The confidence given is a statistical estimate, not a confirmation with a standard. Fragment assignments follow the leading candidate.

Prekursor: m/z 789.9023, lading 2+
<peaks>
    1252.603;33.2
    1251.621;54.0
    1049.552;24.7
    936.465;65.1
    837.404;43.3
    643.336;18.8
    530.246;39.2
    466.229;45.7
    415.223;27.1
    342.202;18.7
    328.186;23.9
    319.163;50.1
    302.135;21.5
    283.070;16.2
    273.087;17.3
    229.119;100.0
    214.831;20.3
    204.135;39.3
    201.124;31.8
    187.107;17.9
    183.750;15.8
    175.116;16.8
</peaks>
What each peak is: y2-NH3+ at 187.107; a2+ at 201.124; y2+ at 204.135; b2+ at 229.119; y3-NH3+ at 302.135; y3+ at 319.163; b3+ at 328.186; int LVE at 342.202; b4+ at 415.223; y4+ at 466.229; b5+ at 530.246; b6+ at 643.336; y7+ at 837.404; y8+ at 936.465; y9+ at 1049.552; y11+ at 1251.621
Peptide: IDVSDLVEEIFN[Deamidated]GK - 98%
PTMs: deamidation on N12; Formula: C70H111N15O26; Theoretical neutral mass: 1577.7825 Da; Share of listed intensity explained: 84%; Backbone bonds with an ion: 9 of 13; Neutral mass: 1577.790 Da; Order not fixed by the main ion series: I1-D2, E8-I10, G13-K14

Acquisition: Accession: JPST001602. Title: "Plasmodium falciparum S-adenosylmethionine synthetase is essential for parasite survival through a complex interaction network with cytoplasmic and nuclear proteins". Sample details: organism: Plasmodium falciparum; strain: NF54; extract: streptavidin pull-down of biotinylated proteins; method: nanoLC-MS/MS Orbitrap Exploris 480 DDA positive mode. Cleaved with trypsin. Fragmentation = HCD.